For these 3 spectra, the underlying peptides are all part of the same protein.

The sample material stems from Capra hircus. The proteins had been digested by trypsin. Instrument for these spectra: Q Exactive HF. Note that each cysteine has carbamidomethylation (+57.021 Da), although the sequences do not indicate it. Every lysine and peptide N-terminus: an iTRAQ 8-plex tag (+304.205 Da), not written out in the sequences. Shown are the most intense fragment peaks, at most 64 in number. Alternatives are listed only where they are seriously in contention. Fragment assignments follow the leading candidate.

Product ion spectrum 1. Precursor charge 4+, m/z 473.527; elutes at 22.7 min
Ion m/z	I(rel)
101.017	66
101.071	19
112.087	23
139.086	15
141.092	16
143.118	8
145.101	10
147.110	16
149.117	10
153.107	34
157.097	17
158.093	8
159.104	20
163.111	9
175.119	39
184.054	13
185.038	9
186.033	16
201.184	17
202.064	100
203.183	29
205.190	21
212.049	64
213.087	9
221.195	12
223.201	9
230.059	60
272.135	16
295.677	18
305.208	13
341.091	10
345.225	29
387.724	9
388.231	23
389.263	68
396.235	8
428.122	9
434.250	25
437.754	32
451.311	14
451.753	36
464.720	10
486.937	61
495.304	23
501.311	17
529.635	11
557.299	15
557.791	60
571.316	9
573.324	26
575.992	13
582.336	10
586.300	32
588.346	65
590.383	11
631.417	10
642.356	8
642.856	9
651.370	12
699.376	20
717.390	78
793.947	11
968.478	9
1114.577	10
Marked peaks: 451.31 [y1], 389.26 [y4^2], 495.30 [y6^2], 651.37 [y9^2], 434.25 [b1], 295.68 [b2^2], 387.72 [b4^2], 451.75 [b5^2], 1114.58 [b7], 557.79 [b7^2], 586.30 [b8^2], 642.86 [b9^2], 590.38 [y2-NH3], 642.36 [y9-H2O^2], 573.32 [b2-NH3], 101.07 [immonium Q], 112.09 [immonium R-NH3], 305.21 [intact tag]
Top candidate: ERPSQPDGLRK 99%

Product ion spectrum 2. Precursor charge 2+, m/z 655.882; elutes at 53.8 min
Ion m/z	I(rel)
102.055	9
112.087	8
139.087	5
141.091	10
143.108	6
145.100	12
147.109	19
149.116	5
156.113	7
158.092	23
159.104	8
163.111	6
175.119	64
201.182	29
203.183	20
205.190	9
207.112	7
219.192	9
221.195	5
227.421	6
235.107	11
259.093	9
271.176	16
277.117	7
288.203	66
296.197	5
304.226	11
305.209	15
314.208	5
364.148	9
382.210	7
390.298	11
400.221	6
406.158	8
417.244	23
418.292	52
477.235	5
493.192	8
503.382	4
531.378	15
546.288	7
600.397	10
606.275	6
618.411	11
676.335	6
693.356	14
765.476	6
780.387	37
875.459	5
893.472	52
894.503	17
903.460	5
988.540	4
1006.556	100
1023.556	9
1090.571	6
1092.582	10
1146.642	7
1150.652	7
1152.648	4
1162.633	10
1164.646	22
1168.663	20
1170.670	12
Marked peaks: 175.12 [y1], 288.20 [y2], 417.24 [y3], 546.29 [y4], 693.36 [y5], 780.39 [y6], 893.47 [y7], 418.29 [b1], 531.38 [b2], 618.41 [b3], 765.48 [b4], 1023.56 [b6], 158.09 [y1-NH3], 271.18 [y2-NH3], 400.22 [y3-NH3], 676.34 [y5-NH3], 875.46 [y7-H2O], 600.40 [b3-H2O], 390.30 [a1], 503.38 [a2], 207.11 [SF-CO internal], 235.11 [SF internal], 259.09 [EE internal], 277.12 [FE internal], 364.15 [SFE internal], 406.16 [FEE internal], 477.24 [LSFE internal], 493.19 [SFEE internal], 102.06 [immonium E], 112.09 [immonium R-NH3]
Top candidate: LLSFEELR 99%

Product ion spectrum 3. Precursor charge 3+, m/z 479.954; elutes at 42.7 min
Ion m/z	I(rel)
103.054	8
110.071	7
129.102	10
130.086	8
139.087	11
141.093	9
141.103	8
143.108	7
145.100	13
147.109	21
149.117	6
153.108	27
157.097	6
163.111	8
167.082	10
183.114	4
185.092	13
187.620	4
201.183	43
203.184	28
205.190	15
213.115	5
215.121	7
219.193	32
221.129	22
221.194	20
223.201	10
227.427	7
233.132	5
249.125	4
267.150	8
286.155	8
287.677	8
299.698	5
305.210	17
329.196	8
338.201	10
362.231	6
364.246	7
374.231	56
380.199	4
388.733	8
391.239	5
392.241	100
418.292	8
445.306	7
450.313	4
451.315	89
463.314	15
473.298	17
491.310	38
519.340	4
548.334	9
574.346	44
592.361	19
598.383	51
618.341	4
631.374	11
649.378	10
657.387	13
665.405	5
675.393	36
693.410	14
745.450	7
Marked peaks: 451.32 [y1], 598.38 [y2], 299.70 [y2^2], 745.45 [y3], 392.24 [b1], 491.31 [b2], 592.36 [b3], 693.41 [b4], 473.30 [b2-H2O], 574.35 [b3-H2O], 675.39 [b4-H2O], 364.25 [a1], 463.31 [a2], 305.21 [intact tag]
Top candidate: SVTTFFK 99%

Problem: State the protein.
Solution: Eukaryotic translation initiation factor 4 gamma 1 (EIF4G1, A0A8C2QZP6).